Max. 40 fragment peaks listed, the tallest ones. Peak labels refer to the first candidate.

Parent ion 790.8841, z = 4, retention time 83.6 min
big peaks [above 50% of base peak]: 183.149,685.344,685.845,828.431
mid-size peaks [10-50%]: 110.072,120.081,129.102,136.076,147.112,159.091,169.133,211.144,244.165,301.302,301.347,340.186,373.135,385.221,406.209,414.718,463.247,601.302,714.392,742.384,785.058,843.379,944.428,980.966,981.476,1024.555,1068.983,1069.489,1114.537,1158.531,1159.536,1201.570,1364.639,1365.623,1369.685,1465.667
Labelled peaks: 110.072 [imm H] | 129.102 [y1-H2O] | 136.076 [imm Y] | 147.112 [y1] | 159.091 [imm W] | 373.135 [internal NEE] | 385.221 [y3] | 406.209 [b7-NH3^2] | 414.718 [b7^2] | 463.247 [b8^2] | 601.302 [b5] | 714.392 [b6] | 828.431 [b7] | 843.379 [y7] | 944.428 [y8] | 1024.555 [b9] | 1068.983 [y18^2] | 1069.489 [y18^2 M+1] | 1114.537 [y10] | 1158.531 [y20-NH3^2] | 1201.570 [y11] | 1364.639 [y12] | 1465.667 [y13]
Peptide candidates:
- TQRNTLNPVWNEELTYSGITDDDITHK	0.99
Elemental formula: C136H210N38O49
Calculated monoisotopic mass: 3159.5109 Da
Matched intensity: 51%
Bonds covered: 13 of 26
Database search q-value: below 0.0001
Taxon: Mus musculus
Observed mass: 3159.507 Da

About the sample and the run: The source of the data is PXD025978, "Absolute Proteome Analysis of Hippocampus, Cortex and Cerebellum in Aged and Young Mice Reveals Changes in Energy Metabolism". The sample material stems from Mus musculus. The sample: strain: C57BL/10J; extract: SDS lysate, MED FASP LysC and trypsin digest. Digestion of the proteins employed trypsin. Mass spectrometer Q Exactive HF, fragmentation HCD.